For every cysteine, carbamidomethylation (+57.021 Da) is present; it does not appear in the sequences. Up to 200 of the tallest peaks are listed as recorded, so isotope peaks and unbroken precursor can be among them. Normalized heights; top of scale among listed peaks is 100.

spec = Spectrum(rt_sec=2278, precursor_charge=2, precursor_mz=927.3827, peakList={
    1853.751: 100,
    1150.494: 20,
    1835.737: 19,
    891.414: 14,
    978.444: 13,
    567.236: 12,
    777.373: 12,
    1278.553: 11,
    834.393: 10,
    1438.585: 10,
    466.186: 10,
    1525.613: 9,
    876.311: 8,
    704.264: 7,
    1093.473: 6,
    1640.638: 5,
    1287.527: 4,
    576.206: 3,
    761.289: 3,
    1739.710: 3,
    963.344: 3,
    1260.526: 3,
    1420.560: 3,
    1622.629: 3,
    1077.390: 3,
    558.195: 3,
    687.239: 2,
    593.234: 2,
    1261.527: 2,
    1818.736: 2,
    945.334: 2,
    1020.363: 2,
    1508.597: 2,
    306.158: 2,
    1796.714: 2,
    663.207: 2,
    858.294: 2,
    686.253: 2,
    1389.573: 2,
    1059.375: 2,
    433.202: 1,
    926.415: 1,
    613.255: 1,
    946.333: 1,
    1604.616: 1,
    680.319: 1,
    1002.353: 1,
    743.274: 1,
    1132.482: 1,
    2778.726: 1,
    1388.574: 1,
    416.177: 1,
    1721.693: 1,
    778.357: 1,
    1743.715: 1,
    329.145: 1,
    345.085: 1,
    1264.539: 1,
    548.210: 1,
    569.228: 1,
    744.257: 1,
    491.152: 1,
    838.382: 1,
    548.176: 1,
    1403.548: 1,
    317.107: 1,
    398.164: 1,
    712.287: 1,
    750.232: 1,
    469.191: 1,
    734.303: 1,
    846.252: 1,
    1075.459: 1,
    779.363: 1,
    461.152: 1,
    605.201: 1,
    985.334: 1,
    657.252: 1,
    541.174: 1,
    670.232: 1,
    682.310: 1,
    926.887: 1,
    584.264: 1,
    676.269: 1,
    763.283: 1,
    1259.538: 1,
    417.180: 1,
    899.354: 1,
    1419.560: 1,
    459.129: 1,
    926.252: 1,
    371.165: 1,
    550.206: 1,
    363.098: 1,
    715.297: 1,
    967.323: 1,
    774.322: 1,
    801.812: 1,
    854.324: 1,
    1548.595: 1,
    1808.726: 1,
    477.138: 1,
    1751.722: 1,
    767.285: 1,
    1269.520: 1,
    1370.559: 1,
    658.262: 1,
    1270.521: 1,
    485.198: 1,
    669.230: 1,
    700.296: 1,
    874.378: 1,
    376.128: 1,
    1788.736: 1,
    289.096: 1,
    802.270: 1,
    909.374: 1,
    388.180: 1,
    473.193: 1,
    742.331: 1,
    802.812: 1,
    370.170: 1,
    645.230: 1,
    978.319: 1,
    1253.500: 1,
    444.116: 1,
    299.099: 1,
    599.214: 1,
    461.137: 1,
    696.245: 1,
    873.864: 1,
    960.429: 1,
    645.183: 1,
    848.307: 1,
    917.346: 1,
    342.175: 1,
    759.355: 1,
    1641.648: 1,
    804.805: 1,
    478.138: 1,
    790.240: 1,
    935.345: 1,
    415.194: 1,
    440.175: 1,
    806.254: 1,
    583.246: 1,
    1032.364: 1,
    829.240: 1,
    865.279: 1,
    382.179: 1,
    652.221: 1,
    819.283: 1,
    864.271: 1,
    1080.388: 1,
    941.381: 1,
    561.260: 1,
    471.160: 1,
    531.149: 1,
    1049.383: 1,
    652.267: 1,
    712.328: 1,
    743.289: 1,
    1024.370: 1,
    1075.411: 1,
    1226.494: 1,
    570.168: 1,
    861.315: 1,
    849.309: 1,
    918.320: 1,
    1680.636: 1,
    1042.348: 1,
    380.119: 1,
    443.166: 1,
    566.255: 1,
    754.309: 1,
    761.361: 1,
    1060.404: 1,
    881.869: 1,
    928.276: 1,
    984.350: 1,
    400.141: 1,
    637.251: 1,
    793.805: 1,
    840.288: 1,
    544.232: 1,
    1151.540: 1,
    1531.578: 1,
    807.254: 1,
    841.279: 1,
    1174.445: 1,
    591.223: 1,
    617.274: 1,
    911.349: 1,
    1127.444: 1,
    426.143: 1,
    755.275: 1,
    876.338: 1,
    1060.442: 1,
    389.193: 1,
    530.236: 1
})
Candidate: GGVDSCQGDSGGPLTCMR
Confidence: 0.99
Modified residues: only the fixed ones; Formula: C70H116N24O29S3; Theoretical neutral mass: 1852.7502 Da; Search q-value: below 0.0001; Measured neutral mass: 1852.751 Da
Ion assignments: 306.158 (y2); 466.186 (y3); 567.236 (y4); 680.319 (y5); 777.373 (y6); 834.393 (y7); 891.414 (y8); 978.444 (y9); 1093.473 (y10); 1150.494 (y11); 1278.553 (y12); 1438.585 (y13); 1525.613 (y14); 1640.638 (y15); 1739.710 (y16); 1796.714 (y17); 329.145 (b4); 416.177 (b5); 576.206 (b6); 704.264 (b7); 761.289 (b8); 876.311 (b9); 963.344 (b10); 1020.363 (b11); 1077.390 (b12); 1174.445 (b13); 1287.527 (b14); 1388.574 (b15); 1548.595 (b16); 550.206 (y4-17); 759.355 (y6-18); 960.429 (y9-18); 1075.459 (y10-18); 1132.482 (y11-18); 1420.560 (y13-18); 1508.597 (y14-17); 754.309 (y14-18^2+); 1622.629 (y15-18); 1721.693 (y16-18); 398.164 (b5-18); 558.195 (b6-18); 686.253 (b7-18); 687.239 (b7-17); 743.274 (b8-18); 744.257 (b8-17); 858.294 (b9-18); 945.334 (b10-18); 1002.353 (b11-18); 1059.375 (b12-18); 1269.520 (b14-18); 1370.559 (b15-18); 1531.578 (b16-17); 388.180 (a5); 548.210 (a6); 676.269 (a7); 935.345 (a10); 1853.751 (precursor); 289.096 (internal CQ); 317.107 (internal GDSG); 345.085 (internal DSC-18); 363.098 (internal DSC); 376.128 (internal SCQ); 491.152 (internal DSCQ); 417.180 (b5 M+1); 946.333 (b10-18 M+1); 1270.521 (b14-18 M+1); 1389.573 (b15 M+1); 1641.648 (y15 M+1)

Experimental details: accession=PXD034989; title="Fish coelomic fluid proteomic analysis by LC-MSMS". The digest was prepared with trypsin. For these measurements the instrument was timsTOF Pro.